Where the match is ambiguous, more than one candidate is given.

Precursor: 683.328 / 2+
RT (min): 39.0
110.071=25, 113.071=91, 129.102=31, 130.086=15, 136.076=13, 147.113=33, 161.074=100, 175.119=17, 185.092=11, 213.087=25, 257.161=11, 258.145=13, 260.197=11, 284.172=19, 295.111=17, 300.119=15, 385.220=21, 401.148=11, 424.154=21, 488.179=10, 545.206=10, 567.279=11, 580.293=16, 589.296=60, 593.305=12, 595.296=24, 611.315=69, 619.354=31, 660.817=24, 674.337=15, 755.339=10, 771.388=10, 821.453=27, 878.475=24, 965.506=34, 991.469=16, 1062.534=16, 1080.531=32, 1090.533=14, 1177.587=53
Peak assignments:
147.11: y1
284.17: y2
385.22: y3
611.32: y5
821.45: y7
878.48: y8
965.51: y9
1080.53: y10
1177.59: y11
589.30: y11^2
401.15: b3
488.18: b4
545.21: b5
755.34: b7
129.10: y1-18
130.09: y1-17
593.31: y5-18
580.29: y11-18^2
161.07: a1
185.09: internal PD-28
213.09: internal PD
300.12: internal PDS
567.28: internal PDSGPL
110.07: immonium H
Rank 1: (+57.02)-MPDSGPLPETHK (85%)
Mods: carbamidomethylation on the N-terminus
Monoisotopic mass: 1364.6395 Da
Explained intensity: 66%
Bonds covered: 9 of 11
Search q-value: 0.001
Species: Homo sapiens
Neutral mass: 1364.641 Da
Residues the ladder does not order: P6-L7, P8-E9

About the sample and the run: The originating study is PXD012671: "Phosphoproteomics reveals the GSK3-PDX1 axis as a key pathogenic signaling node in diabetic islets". The study covers Homo sapiens and Mus musculus. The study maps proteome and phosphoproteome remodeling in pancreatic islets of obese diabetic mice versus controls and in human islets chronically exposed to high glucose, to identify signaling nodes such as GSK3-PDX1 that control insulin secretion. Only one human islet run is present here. Sample conditions: material: pancreatic islets. Cleavage enzyme: trypsin. Mass spectrometer Q Exactive, fragmentation HCD.